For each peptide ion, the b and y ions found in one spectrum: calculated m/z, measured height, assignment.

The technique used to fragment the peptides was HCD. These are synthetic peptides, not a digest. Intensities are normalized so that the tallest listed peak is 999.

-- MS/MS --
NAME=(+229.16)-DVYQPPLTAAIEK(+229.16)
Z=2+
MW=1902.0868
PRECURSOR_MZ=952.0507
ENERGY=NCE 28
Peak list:
345.197 = 100 "b1" | 376.276 = 140 "y1" | 444.266 = 160 "b2" |
505.318 = 90 "y2" | 584.861 = 240 "y9++" | 607.329 = 220 "b3" |
618.402 = 70 "y3" | 689.440 = 60 "y4" | 735.387 = 999 "b4" |
760.477 = 50 "y5" | 832.440 = 70 "b5" | 861.524 = 70 "y6" |
1042.577 = 30 "b7" | 1071.661 = 140 "y8" | 1168.714 = 949 "y9" |
1285.699 = 30 "b10" | 1296.772 = 80 "y10" | 1459.836 = 80 "y11"

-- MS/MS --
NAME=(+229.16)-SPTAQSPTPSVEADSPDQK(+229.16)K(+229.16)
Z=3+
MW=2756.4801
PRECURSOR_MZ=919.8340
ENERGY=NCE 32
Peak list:
317.202 = 370 "b1" | 367.270 = 20 "y2++" | 376.276 = 130 "y1" |
431.300 = 539 "y3++" | 488.813 = 20 "y4++" | 515.303 = 80 "b3" |
537.340 = 230 "y5++" | 580.856 = 999 "y6++" | 586.340 = 170 "b4" |
638.369 = 70 "y7++" | 673.888 = 130 "y8++" | 714.398 = 320 "b5" |
733.534 = 40 "y2" | 738.409 = 70 "y9++" | 787.943 = 40 "y10++" |
801.430 = 430 "b6" | 831.459 = 10 "y11++" | 861.592 = 120 "y3" |
879.986 = 340 "y12++" | 930.509 = 20 "y13++" | 976.619 = 30 "y4" |
979.036 = 230 "y14++" | 999.531 = 310 "b8" | 1022.552 = 120 "y15++" |
1073.672 = 190 "y5" | 1086.581 = 20 "y16++" | 1122.100 = 20 "y17++" |
1160.704 = 150 "y6" | 1172.623 = 10 "y18++" | 1183.616 = 40 "b10" |
1191.613 = 30 "b19++" | 1221.150 = 90 "y19++" | 1275.731 = 70 "y7" |
1282.684 = 40 "b11" | 1346.768 = 70 "y8" | 1411.727 = 30 "b12" |
1475.811 = 70 "y9" | 1482.764 = 10 "b13" | 1574.879 = 20 "y10" |
1597.791 = 120 "b14" | 1661.911 = 10 "y11" | 1684.823 = 20 "b15" |
1758.964 = 30 "y12" | 1896.902 = 20 "b17" | 1957.064 = 10 "y14"

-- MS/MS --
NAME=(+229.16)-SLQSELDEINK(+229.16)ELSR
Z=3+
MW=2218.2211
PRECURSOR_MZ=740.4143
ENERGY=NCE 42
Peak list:
175.119 = 819 "y1" | 262.151 = 180 "y2" | 317.202 = 999 "b1" |
375.235 = 519 "y3" | 430.286 = 709 "b2" | 488.293 = 110 "y6++" |
504.278 = 200 "y4" | 544.835 = 290 "y7++" | 558.345 = 739 "b3" |
609.356 = 839 "y8++" | 645.377 = 440 "b4" | 666.870 = 60 "y9++" |
723.412 = 140 "y10++" | 774.419 = 669 "b5" | 787.933 = 50 "y11++" |
831.449 = 100 "y12++" | 858.483 = 60 "b11++" | 861.536 = 70 "y5" |
887.504 = 210 "b6" | 895.478 = 50 "y13++" | 923.004 = 60 "b12++" |
952.020 = 60 "y14++" | 975.578 = 140 "y6" | 979.546 = 30 "b13++" |
1002.531 = 500 "b7" | 1023.062 = 140 "b14++" | 1088.662 = 80 "y7" |
1131.573 = 230 "b8" | 1217.705 = 100 "y8" | 1244.657 = 30 "b9" |
1332.732 = 110 "y9" | 1358.700 = 50 "b10" | 1445.816 = 50 "y10" |
1574.859 = 20 "y11" | 1661.891 = 40 "y12"

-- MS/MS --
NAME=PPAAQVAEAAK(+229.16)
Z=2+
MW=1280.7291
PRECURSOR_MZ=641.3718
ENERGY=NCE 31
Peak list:
195.113 = 80 "b2" | 266.150 = 190 "b3" | 337.187 = 300 "b4" |
376.276 = 240 "y1" | 447.313 = 300 "y2" | 465.246 = 350 "b5" |
518.350 = 430 "y3" | 564.314 = 370 "b6" | 592.845 = 639 "y10++" |
635.351 = 180 "b7" | 647.393 = 450 "y4" | 718.430 = 999 "y5" |
764.394 = 120 "b8" | 817.498 = 390 "y6" | 835.431 = 70 "b9" |
906.468 = 40 "b10" | 945.557 = 160 "y7" | 1016.594 = 110 "y8" |
1087.631 = 100 "y9" | 1184.684 = 50 "y10"

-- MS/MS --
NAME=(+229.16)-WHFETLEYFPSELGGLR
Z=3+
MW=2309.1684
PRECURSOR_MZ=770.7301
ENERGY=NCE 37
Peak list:
175.119 = 440 "y1" | 277.158 = 110 "b2++" | 350.692 = 130 "b3++" |
402.246 = 90 "y4" | 414.732 = 120 "y8++" | 415.213 = 410 "b4++" |
416.250 = 90 "b1" | 465.737 = 659 "b5++" | 515.330 = 160 "y5" |
522.279 = 160 "b6++" | 553.308 = 450 "b2" | 586.801 = 330 "b7++" |
644.373 = 90 "y6" | 668.332 = 40 "b8++" | 700.377 = 100 "b3" |
731.405 = 210 "y7" | 828.457 = 999 "y8" | 930.467 = 190 "b5" |
975.526 = 260 "y9" | 1043.551 = 70 "b6" | 1138.589 = 190 "y10" |
1172.594 = 170 "b7" | 1267.632 = 130 "y11" | 1335.657 = 30 "b8"

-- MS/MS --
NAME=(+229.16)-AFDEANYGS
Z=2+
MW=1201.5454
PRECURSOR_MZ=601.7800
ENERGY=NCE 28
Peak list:
106.050 = 30 "y1" | 163.071 = 50 "y2" | 326.135 = 60 "y3" |
448.276 = 40 "b2" | 563.303 = 110 "b3" | 692.345 = 270 "b4" |
763.382 = 320 "b5" | 877.425 = 999 "b6" | 1040.489 = 100 "b7"

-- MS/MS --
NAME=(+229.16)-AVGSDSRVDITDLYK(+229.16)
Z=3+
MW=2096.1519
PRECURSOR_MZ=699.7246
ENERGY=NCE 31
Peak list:
301.207 = 50 "b1" | 376.276 = 70 "y1" | 400.276 = 40 "b2" |
451.748 = 40 "b7++" | 539.339 = 60 "y2" | 544.329 = 10 "b4" |
558.796 = 290 "b9++" | 615.338 = 30 "b10++" | 652.423 = 210 "y3" |
659.356 = 559 "b5" | 665.862 = 10 "b11++" | 719.909 = 999 "y10++" |
723.375 = 340 "b12++" | 746.388 = 10 "b6" | 767.450 = 40 "y4" |
779.917 = 20 "b13++" | 849.449 = 50 "y13++" | 861.449 = 30 "b14++" |
868.498 = 70 "y5" | 898.983 = 60 "y14++" | 981.582 = 130 "y6" |
1096.609 = 20 "y7" | 1195.677 = 20 "y8"

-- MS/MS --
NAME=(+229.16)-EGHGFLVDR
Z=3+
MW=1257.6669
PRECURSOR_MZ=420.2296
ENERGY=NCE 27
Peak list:
175.119 = 350 "y1" | 251.653 = 20 "y4++" | 277.150 = 999 "b3++" |
290.146 = 90 "y2" | 305.661 = 949 "b4++" | 359.213 = 70 "b1" |
379.195 = 470 "b5++" | 389.214 = 430 "y3" | 416.234 = 370 "b2" |
422.227 = 60 "y7++" | 435.737 = 190 "b6++" | 450.738 = 30 "y8++" |
485.271 = 50 "b7++" | 502.298 = 659 "y4" | 542.785 = 100 "b8++" |
553.293 = 120 "b3" | 610.315 = 170 "b4" | 649.367 = 280 "y5" |
706.388 = 549 "y6" | 757.383 = 50 "b5"

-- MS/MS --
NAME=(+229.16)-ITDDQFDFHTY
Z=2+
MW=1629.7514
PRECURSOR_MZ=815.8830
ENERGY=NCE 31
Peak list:
182.081 = 10 "y1" | 283.129 = 50 "y2" | 343.254 = 110 "b1" |
420.188 = 170 "y3" | 444.302 = 50 "b2" | 559.329 = 180 "b3" |
567.256 = 70 "y4" | 674.356 = 350 "b4" | 674.822 = 320 "b9++" |
682.283 = 20 "y5" | 725.346 = 310 "b10++" | 802.414 = 280 "b5" |
829.352 = 10 "y6" | 949.483 = 90 "b6" | 957.410 = 10 "y7" |
1064.510 = 999 "b7" | 1072.437 = 10 "y8" | 1211.578 = 599 "b8" |
1288.512 = 20 "y10" | 1348.637 = 10 "b9"

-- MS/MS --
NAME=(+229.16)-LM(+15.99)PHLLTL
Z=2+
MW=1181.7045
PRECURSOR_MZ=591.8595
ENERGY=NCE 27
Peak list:
233.150 = 80 "y2" | 343.254 = 10 "b1" | 346.234 = 30 "y3" |
362.704 = 410 "b4++" | 419.246 = 939 "b5++" | 459.318 = 10 "y4" |
475.788 = 999 "b6++" | 490.290 = 70 "b2" | 526.312 = 460 "b7++" |
596.377 = 10 "y5" | 693.429 = 20 "y6" | 724.401 = 120 "b4" |
837.485 = 70 "b5" | 950.569 = 30 "b6"

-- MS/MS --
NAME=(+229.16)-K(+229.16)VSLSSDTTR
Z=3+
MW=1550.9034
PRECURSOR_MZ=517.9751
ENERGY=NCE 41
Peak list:
175.119 = 420 "y1" | 276.167 = 50 "y2" | 294.218 = 170 "b1++" |
343.752 = 100 "b2++" | 377.214 = 529 "y3" | 387.268 = 290 "b3++" |
443.810 = 140 "b4++" | 487.326 = 190 "b5++" | 492.241 = 20 "y4" |
530.842 = 120 "b6++" | 579.273 = 20 "y5" | 587.428 = 20 "b1" |
588.355 = 999 "b7++" | 638.879 = 120 "b8++" | 666.305 = 140 "y6" |
686.497 = 20 "b2" | 689.403 = 80 "b9++" | 773.529 = 20 "b3" |
779.389 = 90 "y7" | 866.421 = 160 "y8" | 965.490 = 170 "y9"